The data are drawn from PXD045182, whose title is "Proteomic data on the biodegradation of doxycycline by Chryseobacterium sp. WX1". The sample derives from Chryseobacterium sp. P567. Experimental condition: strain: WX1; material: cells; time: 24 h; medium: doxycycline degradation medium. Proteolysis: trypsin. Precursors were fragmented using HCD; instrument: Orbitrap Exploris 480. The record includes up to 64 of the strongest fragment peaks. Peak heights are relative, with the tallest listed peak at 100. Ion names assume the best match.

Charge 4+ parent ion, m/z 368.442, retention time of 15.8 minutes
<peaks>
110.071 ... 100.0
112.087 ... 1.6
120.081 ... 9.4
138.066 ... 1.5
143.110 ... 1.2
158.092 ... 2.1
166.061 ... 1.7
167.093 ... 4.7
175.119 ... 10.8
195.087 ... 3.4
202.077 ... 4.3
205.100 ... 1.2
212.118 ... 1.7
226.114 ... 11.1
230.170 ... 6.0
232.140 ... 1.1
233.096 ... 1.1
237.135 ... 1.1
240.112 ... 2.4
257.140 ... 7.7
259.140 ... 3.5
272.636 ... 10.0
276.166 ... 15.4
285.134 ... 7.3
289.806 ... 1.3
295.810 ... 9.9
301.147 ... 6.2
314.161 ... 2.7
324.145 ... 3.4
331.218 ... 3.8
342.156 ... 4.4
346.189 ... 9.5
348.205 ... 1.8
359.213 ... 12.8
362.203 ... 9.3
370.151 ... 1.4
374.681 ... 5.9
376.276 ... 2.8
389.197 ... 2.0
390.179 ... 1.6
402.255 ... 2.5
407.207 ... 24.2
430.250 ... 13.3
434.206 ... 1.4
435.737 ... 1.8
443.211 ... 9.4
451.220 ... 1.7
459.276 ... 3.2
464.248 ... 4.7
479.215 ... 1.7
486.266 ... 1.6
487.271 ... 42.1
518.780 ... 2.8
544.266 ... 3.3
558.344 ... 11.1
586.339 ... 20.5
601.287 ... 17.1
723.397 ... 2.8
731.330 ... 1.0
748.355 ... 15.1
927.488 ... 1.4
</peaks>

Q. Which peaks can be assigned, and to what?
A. 175.12: y(1) +R; 276.17: y(2) +T; 407.21: y(3) +M; 544.27: y(4) +H; 272.64: y(4) 2+; 601.29: y(5) +G; 301.15: y(5) 2+; 748.36: y(6) +F; 374.68: y(6) 2+; 443.21: y(7) 2+ +H; 295.81: y(7) 3+; 359.21: b(1) +[+229.1629]-E; 430.25: b(2) +A; 487.27: b(3) +G; 586.34: b(4) +V; 723.40: b(5) +H; 362.20: b(5) 2+; 435.74: b(6) 2+ +F; 927.49: b(7) +G; 464.25: b(7) 2+; 158.09: y(1)-NH3; 259.14: y(2)-NH3; 389.20: y(3)-H2O; 390.18: y(3)-NH3; 731.33: y(6)-NH3; 434.21: y(7)-H2O 2+; 331.22: a(1); 402.26: a(2); 459.28: a(3); 558.34: a(4); 167.09: internal GH-CO; 195.09: internal GH; 205.10: internal MT-CO; 233.10: internal MT; 237.14: internal VH; 257.14: internal HF-CO; 285.13: internal HF; 342.16: internal HFG; 370.15: internal HMT; 479.22: internal HFGH; 110.07: imm H; 112.09: imm R-NH3; 120.08: imm F; 230.17: whole tag

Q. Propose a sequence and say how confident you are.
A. [+229.1629]-EAGVHFGHMTR
How sure: high, 99%

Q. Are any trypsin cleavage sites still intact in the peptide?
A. Count: 0.

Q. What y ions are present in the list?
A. y1, y2, y3, y4, y5, y6 and y7.

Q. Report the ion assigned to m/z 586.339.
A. The peak at m/z 586.339 belongs to b(4), i.e. the first 4 residues (EAGV), charge 1+.